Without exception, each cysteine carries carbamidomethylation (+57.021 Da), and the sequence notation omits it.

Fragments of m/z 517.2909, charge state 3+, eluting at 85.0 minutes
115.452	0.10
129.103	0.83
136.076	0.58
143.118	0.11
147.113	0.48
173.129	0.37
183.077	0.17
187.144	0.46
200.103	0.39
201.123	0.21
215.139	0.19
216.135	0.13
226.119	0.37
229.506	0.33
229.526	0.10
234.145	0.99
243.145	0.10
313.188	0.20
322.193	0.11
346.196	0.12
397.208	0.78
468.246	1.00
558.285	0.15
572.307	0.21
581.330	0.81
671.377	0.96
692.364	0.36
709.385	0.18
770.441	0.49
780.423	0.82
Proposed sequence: ITNKDVVAQLAYSK
Assignment confidence: very high
Could also be: none close
PTMs: none | Formula: C69H116N18O22 | Matched intensity: 83% | Backbone bonds with an ion: 10 of 13 | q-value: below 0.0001 | From protein: Large ribosomal subunit protein uL18 (rpl-5, P49405) | Taxon: Caenorhabditis elegans | Measured neutral mass: 1548.851 Da | Order taken from the database: I1-T2, N3-D5
Matched peaks:
mz,ion
147.113,y1
234.145,y2
397.208,y3
468.246,y4
581.330,y5
709.385,y6
780.423,y7
215.139,b2
572.307,b5
671.377,b6
770.441,b7
129.103,y1-H2O
216.135,y2-H2O
692.364,y6-NH3
346.196,y6-H2O(2+)
187.144,a2
200.103,int AQ
243.145,int NK
313.188,int AQL
136.076,imm. Y

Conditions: Taxon: Caenorhabditis elegans. Young adult worms sonicated in PTS buffer; biotinylated proteins enriched on streptavidin agarose; reduced, alkylated, trypsin digested, detergent removed, C18 desalted. Experimental condition: material: whole animals, neuronal proteins labelled by TurboID; genotype: pan-neuronal pkc-1(A160E) gain of function; pan-neuronal TurboID; time: young adult; extract: streptavidin-enriched proteins, total peptides. Proteins were subjected to digestion with trypsin. Instrument used: Q Exactive HF. Fragmentation used: HCD.